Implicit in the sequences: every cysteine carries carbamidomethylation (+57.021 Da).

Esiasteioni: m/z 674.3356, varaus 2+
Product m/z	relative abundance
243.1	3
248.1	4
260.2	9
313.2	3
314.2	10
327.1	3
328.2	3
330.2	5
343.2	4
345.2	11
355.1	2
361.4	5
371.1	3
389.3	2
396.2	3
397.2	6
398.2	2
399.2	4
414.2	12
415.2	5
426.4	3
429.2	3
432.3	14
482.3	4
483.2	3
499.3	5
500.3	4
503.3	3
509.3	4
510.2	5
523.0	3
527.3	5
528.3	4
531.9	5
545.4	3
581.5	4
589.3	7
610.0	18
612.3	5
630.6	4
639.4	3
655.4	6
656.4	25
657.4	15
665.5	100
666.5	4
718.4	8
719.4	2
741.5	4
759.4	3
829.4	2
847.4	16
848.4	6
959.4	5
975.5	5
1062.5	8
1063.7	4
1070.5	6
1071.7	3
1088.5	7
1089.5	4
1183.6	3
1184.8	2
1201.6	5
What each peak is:
- 260.2: y2+ +IK
- 389.3: y3+ +E
- 589.3: y5+ +AE
- 718.4: y6+ +E
- 847.4: y7+ +E
- 975.5: y8+ +K
- 1062.5: y9+ +S
- 531.9: y9++
- 610.0: y11++ +GV
- 759.4: b7+
- 959.4: b9+ +AE
- 1088.5: b10+ +E
- 829.4: y7-H2O+
- 355.1: b4-H2O+
- 612.3: b6-H2O+
- 1070.5: b10-H2O+
- 1183.6: b11-H2O+
- 345.2: a4+
- 665.5: precursor-H2O++
- 719.4: y6+ iso1
- 848.4: y7+ iso1
- 1063.7: y9+ iso1
- 1071.7: b10-H2O+ iso1
- 1089.5: b10+ iso1
- 1184.8: b11-H2O+ iso1
Top candidate: EGVSKEEAEEIK [very high, 99%]
Molecular formula: C56H94N14O24; Mass error: +0.1 ppm; Intensity explained: 55%; Bond coverage: 8 of 11; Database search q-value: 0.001; Protein: Large ribosomal subunit protein bL12 (rplL, A0A7W0C046); Protein's organism: Thermaerobacillus caldiproteolyticus; Order taken from the database: G2-V3, A8-E9, I11-K12

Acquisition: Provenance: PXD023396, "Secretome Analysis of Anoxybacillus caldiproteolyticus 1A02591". Organism of origin: Thermaerobacillus caldiproteolyticus. Recorded for this sample: strain: 1A02591; material: culture supernatant (secretome); medium: casein medium (0.3% casein, 0.2% yeast extract, artificial seawater, pH 7.5); time: 12 h growth at 55°C; extract: TCA/acetone precipitated proteins, trypsin digest; genome: JAEILW000000000. Cleaved with trypsin. Recorded with CID fragmentation (instrument: LTQ Orbitrap Elite). The fragment scans are low resolution (about ±0.5 m/z).